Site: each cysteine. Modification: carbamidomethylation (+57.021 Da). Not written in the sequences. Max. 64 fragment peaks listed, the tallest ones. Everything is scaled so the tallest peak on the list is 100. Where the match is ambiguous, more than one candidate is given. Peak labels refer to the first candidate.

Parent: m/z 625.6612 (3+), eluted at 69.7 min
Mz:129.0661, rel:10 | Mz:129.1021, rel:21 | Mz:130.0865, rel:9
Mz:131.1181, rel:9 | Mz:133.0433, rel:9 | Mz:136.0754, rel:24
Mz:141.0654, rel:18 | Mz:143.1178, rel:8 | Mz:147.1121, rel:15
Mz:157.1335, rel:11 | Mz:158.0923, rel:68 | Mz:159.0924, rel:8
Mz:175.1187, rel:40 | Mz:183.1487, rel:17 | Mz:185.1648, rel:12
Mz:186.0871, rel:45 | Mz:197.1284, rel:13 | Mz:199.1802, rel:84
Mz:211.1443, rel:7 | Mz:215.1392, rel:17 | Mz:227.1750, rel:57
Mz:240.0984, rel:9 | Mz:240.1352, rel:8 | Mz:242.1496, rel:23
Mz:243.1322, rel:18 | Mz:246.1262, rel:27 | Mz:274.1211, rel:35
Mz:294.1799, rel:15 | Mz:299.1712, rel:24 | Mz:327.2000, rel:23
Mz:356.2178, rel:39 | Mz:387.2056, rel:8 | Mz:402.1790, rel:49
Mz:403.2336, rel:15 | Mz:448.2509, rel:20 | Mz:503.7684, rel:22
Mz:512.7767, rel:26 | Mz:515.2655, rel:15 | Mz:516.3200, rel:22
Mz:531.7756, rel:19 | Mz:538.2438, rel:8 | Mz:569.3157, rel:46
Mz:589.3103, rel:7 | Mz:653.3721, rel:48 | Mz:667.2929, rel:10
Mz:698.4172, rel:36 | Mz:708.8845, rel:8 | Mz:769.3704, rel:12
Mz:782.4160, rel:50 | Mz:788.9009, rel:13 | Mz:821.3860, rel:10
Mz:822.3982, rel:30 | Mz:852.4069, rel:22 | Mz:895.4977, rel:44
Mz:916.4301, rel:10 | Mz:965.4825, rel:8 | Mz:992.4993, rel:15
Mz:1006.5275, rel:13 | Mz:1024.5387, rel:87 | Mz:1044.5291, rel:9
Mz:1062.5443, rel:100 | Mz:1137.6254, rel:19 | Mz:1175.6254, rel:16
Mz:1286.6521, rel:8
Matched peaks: 129.1021 y1-H2O; 130.0865 y1-NH3; 133.0433 C(cam) immonium; 147.1121 y1; 158.0923 a2; 186.0871 b2; 294.1799 y2; 299.1712 b3; 387.2056 internal-ICL; 402.1790 internal-CLQ; 515.2655 internal-ICLQ; 531.7756 y9++; 538.2438 y4; 667.2929 y5; 708.8845 y12++; 788.9009 y13++; 852.4069 y7; 965.4825 y8; 1006.5275 b9-NH3; 1044.5291 y9-H2O; 1062.5443 y9; 1175.6254 y10; 1286.6521 y11-NH3
Shortlist:
* NAICLQLPIGKEDEFK | 99%
Monoisotopic mass: 1873.9608 Da
Precursor error: +0.5 ppm
Intensity explained: 33%
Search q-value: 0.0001
Observed mass: 1873.962 Da
Order not fixed by the main ion series: N1-A2, L5-Q6, G10-K11, D13-E14
Probable second peptide in the scan: ILEIEHLLDR (2+, m/z 625.86): 175.1187 y1; 227.1750 b2; 356.2178 b3; 653.3721 y5; 782.4160 y6; 895.4977 y7; 1024.5387 y8; 1137.6254 y9

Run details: The peptides come from proteins digested with trypsin. Spectra were acquired on Q Exactive HF.